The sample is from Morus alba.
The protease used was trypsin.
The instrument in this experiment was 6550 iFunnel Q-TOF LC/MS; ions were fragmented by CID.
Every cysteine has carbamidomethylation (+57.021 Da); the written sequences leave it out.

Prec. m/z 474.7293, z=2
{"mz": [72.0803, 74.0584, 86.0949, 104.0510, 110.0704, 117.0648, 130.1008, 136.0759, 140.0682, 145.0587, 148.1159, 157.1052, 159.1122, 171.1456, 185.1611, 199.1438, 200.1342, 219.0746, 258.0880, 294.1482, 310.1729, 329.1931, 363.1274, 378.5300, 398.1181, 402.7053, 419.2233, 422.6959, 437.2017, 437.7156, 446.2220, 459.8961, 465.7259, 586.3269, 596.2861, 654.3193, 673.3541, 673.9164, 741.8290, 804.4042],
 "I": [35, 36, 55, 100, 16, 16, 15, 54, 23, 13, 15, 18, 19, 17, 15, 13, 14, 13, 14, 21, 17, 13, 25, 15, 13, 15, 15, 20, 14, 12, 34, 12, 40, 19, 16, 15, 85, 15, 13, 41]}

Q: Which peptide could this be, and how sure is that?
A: GSMSLYYK
Posterior probability: 95%
Could also be: nothing close

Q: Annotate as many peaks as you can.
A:
104.0510,imm. M
673.3541,y5
86.0949,imm. L/I
136.0759,imm. Y
804.4042,y6
465.7259,prec-H2O²⁺
446.2220,y7²⁺
363.1274,b4
586.3269,y4
310.1729,y2
117.0648,a2
402.7053,y6²⁺
258.0880,b3-H2O
145.0587,b2